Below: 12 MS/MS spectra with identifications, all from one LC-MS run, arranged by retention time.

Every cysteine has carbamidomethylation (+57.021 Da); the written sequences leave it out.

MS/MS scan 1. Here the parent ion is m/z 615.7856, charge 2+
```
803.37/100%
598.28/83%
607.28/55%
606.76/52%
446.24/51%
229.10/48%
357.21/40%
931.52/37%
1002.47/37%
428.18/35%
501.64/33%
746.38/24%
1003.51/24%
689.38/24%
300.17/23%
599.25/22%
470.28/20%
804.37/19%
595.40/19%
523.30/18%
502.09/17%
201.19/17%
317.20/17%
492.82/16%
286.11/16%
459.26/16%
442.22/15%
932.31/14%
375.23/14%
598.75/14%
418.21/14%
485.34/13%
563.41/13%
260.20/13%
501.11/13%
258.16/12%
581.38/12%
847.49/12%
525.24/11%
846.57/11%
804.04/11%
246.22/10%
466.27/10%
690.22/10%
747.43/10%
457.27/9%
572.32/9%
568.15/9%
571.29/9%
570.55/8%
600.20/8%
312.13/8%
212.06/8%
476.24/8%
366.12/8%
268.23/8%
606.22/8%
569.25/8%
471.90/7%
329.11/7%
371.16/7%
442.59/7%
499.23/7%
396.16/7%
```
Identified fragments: 246.22 y2 +AR; 317.20 y3 +A; 446.24 y4 +E; 689.38 y7 +AGD; 746.38 y8 +G; 803.37 y9 +G; 931.52 y10 +Q; 466.27 y10^2; 1002.47 y11 +A; 501.64 y11^2; 229.10 b2 +VE; 300.17 b3 +A; 428.18 b4 +Q; 485.34 b5 +G; 525.24 b6-NH3; 201.19 a2; 457.27 a5; 607.28 parent-H2O^2; 690.22 y7 13C; 747.43 y8 13C; 1003.51 y11 13C
Sequence: VEAQGGAGDEAAR
Confidence: very high
Explained intensity: 48%
Stretches of unproven order: V1-E2, A7-D9, A12-R13

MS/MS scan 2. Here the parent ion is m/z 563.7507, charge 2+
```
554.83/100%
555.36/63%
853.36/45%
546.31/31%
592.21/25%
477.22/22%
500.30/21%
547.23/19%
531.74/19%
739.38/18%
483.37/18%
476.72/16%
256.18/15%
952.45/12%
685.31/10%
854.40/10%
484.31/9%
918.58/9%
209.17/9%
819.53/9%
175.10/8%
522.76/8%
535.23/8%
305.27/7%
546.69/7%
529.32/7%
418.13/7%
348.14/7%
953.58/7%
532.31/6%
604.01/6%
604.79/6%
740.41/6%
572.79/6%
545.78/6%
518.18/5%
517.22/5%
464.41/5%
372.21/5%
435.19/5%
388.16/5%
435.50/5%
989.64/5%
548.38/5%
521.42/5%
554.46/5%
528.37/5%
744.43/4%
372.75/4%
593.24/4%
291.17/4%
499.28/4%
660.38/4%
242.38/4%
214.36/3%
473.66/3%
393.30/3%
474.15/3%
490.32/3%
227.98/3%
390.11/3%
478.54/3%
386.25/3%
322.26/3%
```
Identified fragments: 291.17 y3 +SGK; 348.14 y4 +G; 477.22 y5 +E; 592.21 y6 +D; 739.38 y7 +F; 853.36 y8 +N; 952.45 y9 +V; 476.72 y9^2; 175.10 b2 +SS; 388.16 b4 +VN; 535.23 b5 +F; 256.18 b3-H2O; 517.22 b5-H2O; 518.18 b5-NH3; 554.83 parent-H2O^2; 593.24 y6 13C; 740.41 y7 13C; 854.40 y8 13C; 953.58 y9 13C
Sequence: SSVNFDEGSGK
Confidence: very high
Explained intensity: 46%
Stretches of unproven order: S9-K11

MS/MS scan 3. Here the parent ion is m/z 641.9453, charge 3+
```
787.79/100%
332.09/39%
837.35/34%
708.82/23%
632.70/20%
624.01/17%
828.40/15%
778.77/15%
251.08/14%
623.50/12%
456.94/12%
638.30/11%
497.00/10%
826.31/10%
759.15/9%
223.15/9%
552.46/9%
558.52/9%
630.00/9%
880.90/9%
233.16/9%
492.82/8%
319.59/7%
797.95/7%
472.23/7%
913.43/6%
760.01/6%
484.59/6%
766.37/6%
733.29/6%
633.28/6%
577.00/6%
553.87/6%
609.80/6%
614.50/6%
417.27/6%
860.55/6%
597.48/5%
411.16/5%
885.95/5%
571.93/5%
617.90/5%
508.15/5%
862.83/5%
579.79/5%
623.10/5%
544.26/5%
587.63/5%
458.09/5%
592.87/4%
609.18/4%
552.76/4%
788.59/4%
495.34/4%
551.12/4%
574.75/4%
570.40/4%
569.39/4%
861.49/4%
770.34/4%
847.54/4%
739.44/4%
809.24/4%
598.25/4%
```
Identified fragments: 638.30 y5; 739.44 y6 +T; 826.31 y7 +S; 913.43 y8 +S; 492.82 y9^2 +A; 579.79 y11^2 +SS; 708.82 y13^2 +EE; 759.15 y14^2 +T; 787.79 y15^2 +G; 837.35 y16^2 +V; 880.90 y17^2 +S; 251.08 b2 +YS; 508.15 b5 +VGT; 766.37 b7 +EE; 778.77 y15-H2O^2; 828.40 y16-H2O^2; 233.16 b2-H2O; 332.09 b3-H2O; 223.15 a2
Sequence: YSVGTEESSASSTPHNDR
Confidence: very high
Explained intensity: 54%
Stretches of unproven order: P14-R18

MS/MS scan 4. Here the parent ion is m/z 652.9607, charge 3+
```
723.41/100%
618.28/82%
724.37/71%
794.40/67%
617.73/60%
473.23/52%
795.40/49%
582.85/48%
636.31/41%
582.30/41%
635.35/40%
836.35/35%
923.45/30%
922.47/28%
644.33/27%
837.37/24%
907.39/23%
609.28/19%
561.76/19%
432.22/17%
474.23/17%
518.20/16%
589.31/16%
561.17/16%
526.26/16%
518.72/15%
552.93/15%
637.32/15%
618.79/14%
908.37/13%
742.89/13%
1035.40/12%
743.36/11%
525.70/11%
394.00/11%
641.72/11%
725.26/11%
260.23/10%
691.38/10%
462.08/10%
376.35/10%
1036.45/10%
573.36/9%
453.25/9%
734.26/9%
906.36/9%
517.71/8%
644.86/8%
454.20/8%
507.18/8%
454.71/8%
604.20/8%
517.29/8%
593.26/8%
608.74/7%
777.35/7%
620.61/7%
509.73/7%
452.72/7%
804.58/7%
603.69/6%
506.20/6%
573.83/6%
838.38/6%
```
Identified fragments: 376.35 y4; 473.23 y5 +P; 636.31 y6 +Y; 723.41 y7 +S; 794.40 y8 +A; 922.47 y9 +Q; 462.08 y9^2; 526.26 y10^2 +Q; 561.76 y11^2 +A; 506.20 b4; 836.35 b7 +CGL; 907.39 b8 +A; 1035.40 b9 +Q; 518.20 b9^2; 582.30 b10^2 +Q; 742.89 b13^2 +ASY; 906.36 b17^2; 777.35 y8-NH3; 452.72 y9-H2O^2; 573.36 b10-H2O^2; 617.73 b11^2 or y12^2; 474.23 y5 13C; 637.32 y6 13C; 837.37 b7 13C; 908.37 b8 13C; 1036.45 b9 13C
Sequence: DKDM[+15.9949]CGLAQQASYPTGAK
Confidence: very high
Explained intensity: 50%
Stretches of unproven order: D1-M4, C5-L7, T15-A17

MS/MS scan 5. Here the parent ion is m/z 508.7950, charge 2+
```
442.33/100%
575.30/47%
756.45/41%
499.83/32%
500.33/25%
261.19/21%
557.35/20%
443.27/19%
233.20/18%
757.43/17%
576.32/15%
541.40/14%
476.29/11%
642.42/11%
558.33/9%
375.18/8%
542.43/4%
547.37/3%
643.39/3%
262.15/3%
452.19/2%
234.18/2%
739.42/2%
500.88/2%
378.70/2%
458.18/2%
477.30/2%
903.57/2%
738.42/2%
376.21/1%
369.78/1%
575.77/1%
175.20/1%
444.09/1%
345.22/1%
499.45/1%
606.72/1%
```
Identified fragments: 345.22 y3 +AVR; 442.33 y4 +P; 541.40 y5 +V; 642.42 y6 +T; 756.45 y7 +N; 452.19 y8^2 +F; 261.19 b2 +IF; 375.18 b3 +N; 476.29 b4 +T; 575.30 b5 +V; 738.42 y7-H2O; 739.42 y7-NH3; 557.35 b5-H2O; 233.20 a2; 547.37 a5; 499.83 parent-H2O^2; 376.21 b3 13C; 443.27 y4 13C; 477.30 b4 13C; 542.43 y5 13C; 643.39 y6 13C; 757.43 y7 13C
Sequence: IFNTVPAVR
Confidence: very high
Explained intensity: 85%
Stretches of unproven order: A7-R9

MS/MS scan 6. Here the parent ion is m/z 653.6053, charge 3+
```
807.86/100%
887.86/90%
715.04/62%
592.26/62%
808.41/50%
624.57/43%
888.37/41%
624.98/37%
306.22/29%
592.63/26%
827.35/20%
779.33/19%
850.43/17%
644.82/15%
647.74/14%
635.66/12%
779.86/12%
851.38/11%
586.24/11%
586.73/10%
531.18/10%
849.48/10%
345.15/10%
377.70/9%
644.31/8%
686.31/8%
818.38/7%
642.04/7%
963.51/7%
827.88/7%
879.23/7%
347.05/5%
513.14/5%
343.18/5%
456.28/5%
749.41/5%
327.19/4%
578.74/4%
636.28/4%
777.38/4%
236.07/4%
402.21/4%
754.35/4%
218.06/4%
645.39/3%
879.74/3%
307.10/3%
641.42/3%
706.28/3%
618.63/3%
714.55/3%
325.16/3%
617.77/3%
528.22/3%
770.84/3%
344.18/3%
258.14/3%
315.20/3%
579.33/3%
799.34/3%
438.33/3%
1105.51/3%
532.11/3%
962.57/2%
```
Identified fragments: 306.22 y2 +MR; 754.35 y5 +RYE; 377.70 y5^2; 578.74 y8^2 +TWD; 635.66 y9^2 +N; 686.31 y10^2 +T; 715.04 y11^2 +G; 779.33 y12^2 +E; 807.86 y13^2 +G; 887.86 y14^2 +C; 592.26 y14^3; 624.57 y15^3 +P; 345.15 b3 +SPC; 531.18 b5 +GE; 827.35 b14^2; 327.19 b3-H2O; 513.14 b5-H2O; 647.74 parent-H2O^3; 532.11 b5 13C
Sequence: SPCGEGTNTWDRYEMR
Confidence: very high
Explained intensity: 57%
Stretches of unproven order: T9-D11, R12-E14, M15-R16

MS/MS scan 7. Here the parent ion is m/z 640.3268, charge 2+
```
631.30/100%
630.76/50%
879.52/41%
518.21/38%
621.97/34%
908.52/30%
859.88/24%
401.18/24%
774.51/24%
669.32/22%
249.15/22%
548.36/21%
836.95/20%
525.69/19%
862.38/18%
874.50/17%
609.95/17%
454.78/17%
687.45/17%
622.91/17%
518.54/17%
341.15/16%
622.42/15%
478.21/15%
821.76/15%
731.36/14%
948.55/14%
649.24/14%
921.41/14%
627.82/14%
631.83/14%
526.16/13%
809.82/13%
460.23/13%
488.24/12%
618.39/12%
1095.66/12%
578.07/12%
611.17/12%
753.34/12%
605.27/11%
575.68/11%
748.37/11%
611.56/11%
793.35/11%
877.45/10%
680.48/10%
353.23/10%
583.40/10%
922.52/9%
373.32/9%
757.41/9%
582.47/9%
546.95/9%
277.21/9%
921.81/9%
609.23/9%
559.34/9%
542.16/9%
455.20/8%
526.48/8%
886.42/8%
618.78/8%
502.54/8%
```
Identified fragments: 649.24 y6; 748.37 y7 +V; 877.45 y8 +E; 948.55 y9 +A; 1095.66 y10 +F; 548.36 y10^2; 731.36 y7-NH3
Sequence: ALFAEVDTANTK
Confidence: high
Also possible: ESAAFSGAVLAEK - very low
The evidence is split between these peptides.
Explained intensity: 9%
Stretches of unproven order: A1-L2, D7-K12

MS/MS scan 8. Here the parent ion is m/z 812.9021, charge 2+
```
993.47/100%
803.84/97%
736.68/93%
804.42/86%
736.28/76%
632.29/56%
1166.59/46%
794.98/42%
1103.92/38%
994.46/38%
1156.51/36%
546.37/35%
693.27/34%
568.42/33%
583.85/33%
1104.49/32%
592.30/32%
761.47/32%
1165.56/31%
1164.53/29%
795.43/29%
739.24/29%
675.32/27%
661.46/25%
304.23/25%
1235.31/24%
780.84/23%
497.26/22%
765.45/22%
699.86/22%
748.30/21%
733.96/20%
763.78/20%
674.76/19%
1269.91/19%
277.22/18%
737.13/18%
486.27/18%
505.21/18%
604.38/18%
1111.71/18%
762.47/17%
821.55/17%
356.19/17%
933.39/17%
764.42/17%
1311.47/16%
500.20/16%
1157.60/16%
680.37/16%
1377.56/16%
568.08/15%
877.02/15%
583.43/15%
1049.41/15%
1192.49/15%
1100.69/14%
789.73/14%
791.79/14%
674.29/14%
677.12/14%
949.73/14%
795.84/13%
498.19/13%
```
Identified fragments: 505.21 y5; 592.30 y6 +S; 693.27 y7 +T; 764.42 y8 +A; 821.55 y9 +G; 993.47 y11 +GD; 497.26 y11^2; 1156.51 y12 +Y; 699.86 y14^2 +EL; 356.19 b3 +LIE; 632.29 b5 +LY; 1377.56 b14; 675.32 y7-H2O; 604.38 a5; 661.46 a6; 803.84 parent-H2O^2; 994.46 y11 13C; 1157.60 y12 13C
Sequence: LIELYGDGATSADATK
Confidence: very high
Explained intensity: 34%
Stretches of unproven order: G6-D7, A12-A14, T15-K16

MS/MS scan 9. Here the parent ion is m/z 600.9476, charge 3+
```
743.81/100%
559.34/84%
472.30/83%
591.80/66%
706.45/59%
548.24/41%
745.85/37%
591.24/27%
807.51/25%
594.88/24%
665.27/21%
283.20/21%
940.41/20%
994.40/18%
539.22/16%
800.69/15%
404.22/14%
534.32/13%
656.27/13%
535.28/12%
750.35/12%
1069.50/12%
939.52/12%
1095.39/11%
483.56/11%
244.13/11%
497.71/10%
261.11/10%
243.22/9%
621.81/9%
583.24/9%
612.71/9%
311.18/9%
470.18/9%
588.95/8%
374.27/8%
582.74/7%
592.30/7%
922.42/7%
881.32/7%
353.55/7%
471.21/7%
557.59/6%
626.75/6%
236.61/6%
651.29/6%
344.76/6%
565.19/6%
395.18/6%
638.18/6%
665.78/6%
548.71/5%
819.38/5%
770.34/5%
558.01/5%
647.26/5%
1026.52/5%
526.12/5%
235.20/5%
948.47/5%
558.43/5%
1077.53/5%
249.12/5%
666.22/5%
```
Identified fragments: 472.30 y4; 559.34 y5 +S; 706.45 y6 +F; 807.51 y7 +T; 404.22 y7^2; 745.85 y13^2; 819.38 y14^2 +F; 311.18 b2 +YF; 471.21 b3 +C; 881.32 b7; 994.40 b8 +I; 1095.39 b9 +T; 548.24 b9^2; 621.81 b10^2 +F; 647.26 b5-H2O; 1077.53 b9-H2O; 539.22 b9-H2O^2; 612.71 b10-H2O^2; 656.27 b11-H2O^2; 283.20 a2; 497.71 b8^2 or y13^3; 665.27 b5 or b11^2
Sequence: YFCGHTDITFSPTVR
Confidence: very high
Explained intensity: 50%
Stretches of unproven order: G4-D7, P12-R15

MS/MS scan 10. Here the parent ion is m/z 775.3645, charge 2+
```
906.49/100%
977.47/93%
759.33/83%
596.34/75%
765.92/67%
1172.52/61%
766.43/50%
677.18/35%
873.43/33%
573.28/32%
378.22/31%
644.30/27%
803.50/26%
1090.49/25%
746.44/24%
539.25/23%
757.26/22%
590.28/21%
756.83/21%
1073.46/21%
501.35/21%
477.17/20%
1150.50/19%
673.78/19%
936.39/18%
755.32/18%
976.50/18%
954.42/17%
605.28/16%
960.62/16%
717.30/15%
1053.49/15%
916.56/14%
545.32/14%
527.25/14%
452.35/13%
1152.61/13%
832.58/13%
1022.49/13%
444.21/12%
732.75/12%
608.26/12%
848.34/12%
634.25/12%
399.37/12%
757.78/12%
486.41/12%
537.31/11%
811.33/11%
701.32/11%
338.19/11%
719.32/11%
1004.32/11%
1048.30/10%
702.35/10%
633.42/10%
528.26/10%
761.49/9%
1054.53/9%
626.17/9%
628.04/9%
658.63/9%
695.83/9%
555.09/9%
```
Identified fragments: 338.19 y2 +YR; 452.35 y3 +N; 539.25 y4 +S; 596.34 y5 +G; 759.33 y6 +Y; 906.49 y7 +F; 977.47 y8 +A; 1090.49 y9 +L; 573.28 b6; 644.30 b7 +A; 954.42 b9 +FY; 1073.46 y9-NH3; 936.39 b9-H2O; 545.32 a6; 765.92 parent-H2O^2
Sequence: VDGSTLAFYGSNYR
Confidence: very high
Explained intensity: 43%
Stretches of unproven order: V1-T5, Y13-R14

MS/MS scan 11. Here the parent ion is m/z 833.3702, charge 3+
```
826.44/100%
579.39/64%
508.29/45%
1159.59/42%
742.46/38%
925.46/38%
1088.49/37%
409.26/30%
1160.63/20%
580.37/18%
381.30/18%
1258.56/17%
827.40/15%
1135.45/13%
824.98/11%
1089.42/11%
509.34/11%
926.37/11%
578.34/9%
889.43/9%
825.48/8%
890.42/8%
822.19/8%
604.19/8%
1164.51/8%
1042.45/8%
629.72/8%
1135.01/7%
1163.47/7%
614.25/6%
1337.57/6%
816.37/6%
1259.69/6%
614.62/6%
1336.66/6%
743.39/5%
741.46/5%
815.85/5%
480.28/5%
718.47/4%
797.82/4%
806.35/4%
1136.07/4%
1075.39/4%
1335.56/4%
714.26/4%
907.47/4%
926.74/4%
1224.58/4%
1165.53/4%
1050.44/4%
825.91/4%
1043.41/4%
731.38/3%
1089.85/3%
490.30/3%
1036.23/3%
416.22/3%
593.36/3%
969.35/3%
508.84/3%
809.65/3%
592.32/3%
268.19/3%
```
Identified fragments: 604.19 y5; 889.43 y8 +GDI; 1163.47 y10 +NC; 416.22 b4; 1335.56 b11; 1258.56 y11-H2O; 824.98 b14-H2O^2; 1259.69 y11-H2O 13C
Sequence: MVGQFDDKDWINCGDIDNSIR
Confidence: high
Explained intensity: 8%
Stretches of unproven order: M1-Q4, F5-I11, N12-C13, G14-I16, D17-R21

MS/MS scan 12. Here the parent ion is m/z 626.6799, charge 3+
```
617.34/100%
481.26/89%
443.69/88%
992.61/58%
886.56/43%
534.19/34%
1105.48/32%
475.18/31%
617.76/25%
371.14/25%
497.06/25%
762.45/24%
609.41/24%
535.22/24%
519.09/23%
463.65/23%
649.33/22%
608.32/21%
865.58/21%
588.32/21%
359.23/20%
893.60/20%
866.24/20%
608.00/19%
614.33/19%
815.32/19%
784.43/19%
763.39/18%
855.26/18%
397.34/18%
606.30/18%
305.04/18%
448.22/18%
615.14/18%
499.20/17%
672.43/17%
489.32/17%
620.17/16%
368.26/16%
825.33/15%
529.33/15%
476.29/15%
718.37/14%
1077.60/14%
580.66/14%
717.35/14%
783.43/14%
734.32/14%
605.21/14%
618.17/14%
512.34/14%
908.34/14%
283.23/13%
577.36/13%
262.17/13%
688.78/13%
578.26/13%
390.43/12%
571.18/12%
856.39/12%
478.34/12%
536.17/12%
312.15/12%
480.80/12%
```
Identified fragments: 577.36 y5; 886.56 y8 +PVL; 443.69 y8^2; 784.43 y15^2; 481.26 b6; 649.33 b8 +PA; 893.60 b10 +PF; 992.61 b11 +V; 497.06 b11^2; 672.43 y6-H2O
Sequence: AAAPAVPAPFVPVLTAEEK
Confidence: high
Explained intensity: 27%
Stretches of unproven order: A1-P4, A5-V6, P7-A8, P9-F10, P12-L14, T15-K19

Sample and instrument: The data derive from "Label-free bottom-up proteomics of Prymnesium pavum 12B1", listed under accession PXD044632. The sample analysed here came from Prymnesium parvum. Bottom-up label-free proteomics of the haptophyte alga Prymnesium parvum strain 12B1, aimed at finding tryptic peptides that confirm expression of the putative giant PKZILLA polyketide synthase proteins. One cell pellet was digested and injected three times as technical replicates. Lyophilized cells lysed in urea/SDS buffer, sonicated, reduced (DTT), alkylated (IAA), trypsin digested; nanoLC C18 (150 mm) 183-min gradient, Orbitrap Fusion positive mode, data-dependent HCD with ion-trap MS2. Conditions of this sample: strain: 12B1; material: lyophilized cell pellet; extract: tryptic peptides (urea/SDS lysate). Protease used: trypsin. The spectra come from Orbitrap Fusion, and fragmentation was by CID. The fragment scans are low resolution (about ±0.5 m/z).